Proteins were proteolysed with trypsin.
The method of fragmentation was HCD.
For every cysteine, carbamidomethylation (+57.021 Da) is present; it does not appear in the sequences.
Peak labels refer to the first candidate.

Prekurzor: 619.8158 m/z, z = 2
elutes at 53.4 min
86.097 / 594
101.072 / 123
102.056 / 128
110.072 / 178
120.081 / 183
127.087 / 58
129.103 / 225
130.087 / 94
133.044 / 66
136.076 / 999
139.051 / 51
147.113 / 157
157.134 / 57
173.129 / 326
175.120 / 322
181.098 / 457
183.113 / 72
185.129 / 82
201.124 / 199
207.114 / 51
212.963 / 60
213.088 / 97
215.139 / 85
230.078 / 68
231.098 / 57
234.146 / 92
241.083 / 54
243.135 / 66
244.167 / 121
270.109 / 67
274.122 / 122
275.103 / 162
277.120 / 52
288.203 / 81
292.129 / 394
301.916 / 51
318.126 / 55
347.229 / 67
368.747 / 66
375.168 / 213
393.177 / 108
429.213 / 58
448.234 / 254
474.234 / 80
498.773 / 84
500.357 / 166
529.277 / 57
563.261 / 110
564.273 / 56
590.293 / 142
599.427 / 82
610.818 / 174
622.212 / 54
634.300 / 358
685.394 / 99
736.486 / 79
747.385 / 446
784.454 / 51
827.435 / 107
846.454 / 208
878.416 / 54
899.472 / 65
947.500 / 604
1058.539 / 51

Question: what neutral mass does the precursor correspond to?
Subtract 1.00728 from the m/z and multiply the result by 2: 1237.617 Da.

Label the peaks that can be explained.
175.120: y1, 448.234: y3, 563.261: y4, 634.300: y5, 747.385: y6, 846.454: y7, 947.500: y8, 292.129: b2, 393.177: b3, 318.126: y2-NH3, 1058.539: y9-NH3, 529.277: y9-H2O++, 274.122: b2-H2O, 275.103: b2-NH3, 375.168: b3-H2O, 474.234: b4-H2O, 157.134: int IA-CO, 173.129: int TV-CO, 183.113: int TV-H2O, 185.129: int IA, 201.124: int TV, 86.097: imm. L/I, 101.072: imm. Q, 133.044: imm. C(cam), 136.076: imm. Y

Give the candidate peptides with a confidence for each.
YQTVIADICR (confidence 0.99)

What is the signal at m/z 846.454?
At m/z 846.454: y7, corresponding to the last 7 residues (VIADICR), charge 1+.

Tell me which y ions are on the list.
y1, y3, y4, y5, y6, y7 and y8.

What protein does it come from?
Squalene synthase (FDFT1, P37268), residues 139 to 148.